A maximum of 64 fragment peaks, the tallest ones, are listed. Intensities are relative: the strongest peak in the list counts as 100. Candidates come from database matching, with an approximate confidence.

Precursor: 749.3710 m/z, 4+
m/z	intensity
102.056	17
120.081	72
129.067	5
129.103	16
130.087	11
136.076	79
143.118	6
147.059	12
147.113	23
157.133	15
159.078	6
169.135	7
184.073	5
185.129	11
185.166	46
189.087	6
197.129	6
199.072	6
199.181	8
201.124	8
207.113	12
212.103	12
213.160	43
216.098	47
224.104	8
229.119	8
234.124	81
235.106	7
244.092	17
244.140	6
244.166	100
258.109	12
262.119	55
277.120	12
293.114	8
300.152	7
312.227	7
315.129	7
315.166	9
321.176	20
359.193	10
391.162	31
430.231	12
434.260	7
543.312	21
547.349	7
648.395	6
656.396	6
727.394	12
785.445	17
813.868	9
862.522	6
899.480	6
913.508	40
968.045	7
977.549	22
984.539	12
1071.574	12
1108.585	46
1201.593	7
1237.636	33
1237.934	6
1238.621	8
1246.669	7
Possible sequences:
1. VLVETGAGLGSGFENEAYESAGAEIIADPK, very likely
PTMs: none | Formula: C131H204N32O48 | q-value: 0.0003
What each peak is: 102.056 (imm(E)) | 120.081 (imm(F)) | 129.067 (GA internal) | 129.103 (y1-H2O) | 130.087 (y1-NH3) | 136.076 (imm(Y)) | 147.113 (y1) | 157.133 (IA-CO internal) | 159.078 (TG internal) | 185.129 (IA internal) | 185.166 (a2) | 201.124 (VE-CO internal) | 207.113 (AY-CO internal) | 213.160 (b2) | 216.098 (SAG internal) | 229.119 (VE internal) | 235.106 (AY internal) | 244.092 (EN internal) | 244.166 (y2) | 258.109 (GAE internal) | 277.120 (FE internal) | 293.114 (YE internal) | 312.227 (b3) | 315.129 (NEA internal) | 315.166 (GLGS internal) | 359.193 (y3) | 391.162 (FEN internal) | 430.231 (y4) | 543.312 (y5) | 656.396 (y6) | 727.394 (b8) | 785.445 (y7) | 913.508 (y9) | 984.539 (b11) | 1071.574 (y11)

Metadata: The sample comes from Bacillus subtilis subsp. subtilis str. 168. Conditions of this sample: strain: 168. The digestion used trypsin. Mass spectrometer: Q Exactive.